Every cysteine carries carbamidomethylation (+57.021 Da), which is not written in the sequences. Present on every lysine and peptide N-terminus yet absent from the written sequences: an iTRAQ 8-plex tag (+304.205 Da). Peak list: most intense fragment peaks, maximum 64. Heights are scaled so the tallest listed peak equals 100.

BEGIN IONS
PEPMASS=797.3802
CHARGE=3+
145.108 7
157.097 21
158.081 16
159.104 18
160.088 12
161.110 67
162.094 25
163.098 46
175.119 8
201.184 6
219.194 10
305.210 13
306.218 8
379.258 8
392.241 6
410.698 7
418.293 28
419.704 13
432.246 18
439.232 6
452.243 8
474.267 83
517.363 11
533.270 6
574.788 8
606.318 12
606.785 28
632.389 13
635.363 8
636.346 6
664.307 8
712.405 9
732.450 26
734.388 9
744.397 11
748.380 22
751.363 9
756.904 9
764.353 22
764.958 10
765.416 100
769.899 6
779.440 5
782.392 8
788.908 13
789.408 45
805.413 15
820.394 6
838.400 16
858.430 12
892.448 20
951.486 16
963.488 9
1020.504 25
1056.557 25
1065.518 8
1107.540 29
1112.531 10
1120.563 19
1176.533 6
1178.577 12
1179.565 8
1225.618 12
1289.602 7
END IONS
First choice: M[Oxidation]GGANSLNM[Oxidation]ASGASAQSTSGVR
Probability correct: 99%
Modifications: oxidation on M1 and oxidation on M9; Formula: C86[13C]7H160N31[15N]O37S2; Calculated monoisotopic mass: 2389.1269 Da; Share of listed intensity explained: 20%; Backbone bonds with an ion: 14 of 21; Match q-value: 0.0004; Species: Phaeodactylum tricornutum; Observed mass: 2389.119 Da; Order not fixed by the main ion series: G2-N5, S17-V21
Ions assigned:
- y12, 1107.540
- y11, 1020.504
- y9, 892.448
- b6, 838.400
- b7, 951.486
- y8, 805.413
- intact tag, 305.210
- y13, 1178.577
- y6, 606.318
- b5, 751.363
- y7, 734.388
- y10, 963.488
- b8, 1065.518
- y1, 175.119
- b1, 452.243
- y17++, 820.394

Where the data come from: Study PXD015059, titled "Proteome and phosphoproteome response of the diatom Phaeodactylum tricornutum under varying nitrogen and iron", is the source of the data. Organism: Phaeodactylum tricornutum. Sample conditions: material: cells. Enzymatic digestion was performed using trypsin. The mass spectrometer was LTQ Orbitrap Velos.